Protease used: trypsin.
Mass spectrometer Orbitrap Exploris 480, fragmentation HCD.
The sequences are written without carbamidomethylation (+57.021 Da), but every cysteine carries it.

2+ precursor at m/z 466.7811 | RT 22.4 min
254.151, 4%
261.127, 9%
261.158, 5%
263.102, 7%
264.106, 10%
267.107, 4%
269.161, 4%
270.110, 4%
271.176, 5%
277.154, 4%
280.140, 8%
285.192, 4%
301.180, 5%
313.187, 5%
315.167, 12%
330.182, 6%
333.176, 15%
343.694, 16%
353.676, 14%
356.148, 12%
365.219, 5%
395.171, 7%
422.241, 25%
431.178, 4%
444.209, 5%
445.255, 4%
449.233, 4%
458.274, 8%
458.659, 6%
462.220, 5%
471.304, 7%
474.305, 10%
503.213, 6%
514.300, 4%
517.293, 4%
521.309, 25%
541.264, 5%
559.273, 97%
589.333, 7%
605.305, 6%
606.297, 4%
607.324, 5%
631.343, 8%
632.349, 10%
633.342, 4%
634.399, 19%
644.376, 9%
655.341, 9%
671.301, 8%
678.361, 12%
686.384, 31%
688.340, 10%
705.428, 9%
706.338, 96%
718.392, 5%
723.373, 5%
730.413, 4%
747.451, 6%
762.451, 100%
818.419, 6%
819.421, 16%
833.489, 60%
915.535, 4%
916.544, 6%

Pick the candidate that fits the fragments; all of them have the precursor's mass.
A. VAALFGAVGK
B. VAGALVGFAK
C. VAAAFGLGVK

Selected: B, VAGALVGFAK. How many b and y ions match? 2 for A, 8 for B and 3 for C.

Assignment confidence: secure, 99%
Peak assignments: y8 = 762.451 | y9 = 833.489 | y5 = 521.309 | y4 = 422.241 | y6 = 634.399 | y7 = 705.428 | precursor-NH3++ = 458.274 | y5++ = 261.158 | int(AGAL) = 313.187 | y3 = 365.219
Apparently also in the isolation window: LLFPEEGK/2 at m/z 466.76, with y3 = 333.176 | y4 = 462.220 | y5 = 559.273 | y6 = 706.338 | y7 = 819.421